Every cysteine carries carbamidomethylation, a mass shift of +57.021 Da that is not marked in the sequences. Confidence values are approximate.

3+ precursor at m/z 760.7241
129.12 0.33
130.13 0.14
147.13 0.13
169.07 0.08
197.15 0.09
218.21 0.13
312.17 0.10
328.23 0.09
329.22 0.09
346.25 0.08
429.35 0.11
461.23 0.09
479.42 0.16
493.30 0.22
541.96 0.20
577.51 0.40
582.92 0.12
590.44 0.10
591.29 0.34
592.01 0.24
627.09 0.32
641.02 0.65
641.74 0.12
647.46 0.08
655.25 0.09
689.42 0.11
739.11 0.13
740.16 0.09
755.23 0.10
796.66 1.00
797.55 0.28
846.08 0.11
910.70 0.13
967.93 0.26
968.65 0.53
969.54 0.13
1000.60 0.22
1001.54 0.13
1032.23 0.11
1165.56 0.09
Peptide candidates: {"RGREPSSSQPVVPVDVEDQAK": "99%"}
Cleavages seen: 11 of 20 | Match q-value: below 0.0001 | Protein: Pre-B-cell leukemia transcription factor-interacting protein 1 (Pbxip1, Q3TVI8) | Residues: 159-179 | Organism: Mus musculus | Measured neutral mass: 2279.150 Da | Residues the ladder does not order: R1-S8, Q9-P10, P13-V14
Marked peaks:
129.12 0.33 [a1 or y1-H2O]
130.13 0.14 [unassigned]
147.13 0.13 [y1]
169.07 0.08 [unassigned]
197.15 0.09 [b2-NH3]
218.21 0.13 [y2]
312.17 0.10 [unassigned]
328.23 0.09 [y3-H2O]
329.22 0.09 [unassigned]
346.25 0.08 [y3]
429.35 0.11 [b8^2]
461.23 0.09 [y4]
479.42 0.16 [unassigned]
493.30 0.22 [b9^2 or b14^3]
541.96 0.20 [b10^2]
577.51 0.40 [unassigned]
582.92 0.12 [unassigned]
590.44 0.10 [y5]
591.29 0.34 [b11^2]
592.01 0.24 [unassigned]
627.09 0.32 [unassigned]
641.02 0.65 [b12^2]
641.74 0.12 [unassigned]
647.46 0.08 [unassigned]
655.25 0.09 [unassigned]
689.42 0.11 [y6]
739.11 0.13 [b14^2]
740.16 0.09 [unassigned]
755.23 0.10 [unassigned]
796.66 1.00 [b15^2]
797.55 0.28 [unassigned]
846.08 0.11 [b16^2]
910.70 0.13 [b17^2]
967.93 0.26 [b18^2]
968.65 0.53 [unassigned]
969.54 0.13 [unassigned]
1000.60 0.22 [y9]
1001.54 0.13 [y9+i]
1032.23 0.11 [b19^2]
1165.56 0.09 [unassigned]

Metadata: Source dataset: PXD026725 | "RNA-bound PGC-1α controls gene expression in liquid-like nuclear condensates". The sample is from Mus musculus. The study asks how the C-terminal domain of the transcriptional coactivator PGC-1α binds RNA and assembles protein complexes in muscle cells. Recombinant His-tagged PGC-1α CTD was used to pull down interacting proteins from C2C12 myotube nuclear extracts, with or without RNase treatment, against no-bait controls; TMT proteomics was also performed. The proteins were cleaved with trypsin. The fragment scans are low resolution (about ±0.5 m/z).